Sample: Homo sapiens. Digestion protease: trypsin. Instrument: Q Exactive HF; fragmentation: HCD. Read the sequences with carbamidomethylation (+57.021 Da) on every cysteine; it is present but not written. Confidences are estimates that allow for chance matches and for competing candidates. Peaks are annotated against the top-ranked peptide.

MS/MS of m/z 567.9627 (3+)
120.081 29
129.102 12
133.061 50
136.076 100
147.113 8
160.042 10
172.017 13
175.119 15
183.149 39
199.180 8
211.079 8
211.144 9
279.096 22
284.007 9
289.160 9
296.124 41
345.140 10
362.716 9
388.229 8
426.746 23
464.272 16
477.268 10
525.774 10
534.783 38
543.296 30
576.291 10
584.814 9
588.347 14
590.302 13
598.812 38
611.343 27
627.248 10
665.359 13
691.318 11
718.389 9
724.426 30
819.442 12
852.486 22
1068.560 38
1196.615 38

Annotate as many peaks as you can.
120.081 [Imm-F] | 133.061 [y1] | 136.076 [Imm-Y] | 183.149 [internal PI-CO] | 211.144 [internal PI] | 279.096 [y2-NH3] | 296.124 [y2] | 345.140 [internal QTD] | 362.716 [b6++] | 426.746 [b7++] | 464.272 [b4] | 477.268 [b8++] | 525.774 [b9-H2O++] | 534.783 [b9++] | 590.302 [b10-NH3++] | 598.812 [b10++] | 611.343 [b5] | 724.426 [b6] | 852.486 [b7] | 1068.560 [b9] | 1196.615 [b10]

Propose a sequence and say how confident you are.
RGHLFLQTDQPIYN [confident]

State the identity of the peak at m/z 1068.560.
Peak m/z 1068.560 -> b9: the first 9 residues (RGHLFLQTD), charge 1+.